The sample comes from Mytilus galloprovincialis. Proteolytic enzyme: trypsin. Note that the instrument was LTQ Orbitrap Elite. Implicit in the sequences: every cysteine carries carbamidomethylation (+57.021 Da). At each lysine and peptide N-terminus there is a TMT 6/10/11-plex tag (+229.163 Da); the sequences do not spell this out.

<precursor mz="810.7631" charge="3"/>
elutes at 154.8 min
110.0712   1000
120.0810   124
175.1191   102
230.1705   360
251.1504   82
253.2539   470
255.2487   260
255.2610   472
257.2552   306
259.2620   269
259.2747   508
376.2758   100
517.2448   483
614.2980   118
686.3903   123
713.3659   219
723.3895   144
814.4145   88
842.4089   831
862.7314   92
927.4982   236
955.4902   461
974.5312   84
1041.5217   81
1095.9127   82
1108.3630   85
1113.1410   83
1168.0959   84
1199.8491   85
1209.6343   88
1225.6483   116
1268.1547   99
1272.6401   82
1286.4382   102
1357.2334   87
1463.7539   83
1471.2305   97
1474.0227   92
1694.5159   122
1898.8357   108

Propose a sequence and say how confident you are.
GDDPVEIHIALNGFDMTK
Match confidence: 99%
Alternatives: nothing close

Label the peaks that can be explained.
imm(H) (110.07), b6 (842.41), b3 (517.24), b7 (955.49), intact tag (230.17), a7 (927.50), b5 (713.37), y4 (723.39), imm(F) (120.08), b4 (614.30), y9 (1225.65), y1 (376.28), a6 (814.41), internal IH (251.15), y7 (1041.52)

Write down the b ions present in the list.
b3, b4, b5, b6 and b7.

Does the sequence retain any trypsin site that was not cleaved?
Missed cleavages: none.

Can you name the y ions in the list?
y1, y4, y7 and y9.